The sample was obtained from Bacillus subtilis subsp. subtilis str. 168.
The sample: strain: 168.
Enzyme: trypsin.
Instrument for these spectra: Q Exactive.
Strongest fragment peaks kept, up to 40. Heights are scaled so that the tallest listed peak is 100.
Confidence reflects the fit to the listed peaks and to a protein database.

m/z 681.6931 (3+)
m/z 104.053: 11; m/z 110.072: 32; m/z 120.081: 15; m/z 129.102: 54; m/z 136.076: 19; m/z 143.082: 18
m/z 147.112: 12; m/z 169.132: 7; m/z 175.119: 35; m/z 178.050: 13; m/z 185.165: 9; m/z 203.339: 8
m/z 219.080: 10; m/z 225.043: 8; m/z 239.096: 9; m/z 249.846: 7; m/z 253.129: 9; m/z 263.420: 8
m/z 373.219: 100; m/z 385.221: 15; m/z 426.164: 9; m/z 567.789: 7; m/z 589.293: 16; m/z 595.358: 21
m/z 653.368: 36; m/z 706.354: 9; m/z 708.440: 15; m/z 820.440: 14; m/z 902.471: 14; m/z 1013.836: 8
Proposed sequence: RDIPLISSMGAANKTDPTR
Estimated probability: 90%
Modifications: none
Elemental formula: C85H147N27O29S
Calculated monoisotopic mass: 2042.0579 Da
Precursor mass error: -0.2 ppm
Intensity explained: 47%
Cleavages seen: 7 of 18
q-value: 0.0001
Taxon: Bacillus subtilis
Neutral mass: 2042.057 Da
Order not fixed by the main ion series: R1-I3, P4-L5, S7-A11, A12-K14, T15-D16, P17-T18
Identified fragments: 175.12 (y1); 373.22 (y3); 589.29 (y5); 902.47 (y8); 385.22 (b3); 595.36 (b5); 708.44 (b6); 143.08 (internal AA); 219.08 (internal SM); 104.05 (imm(M))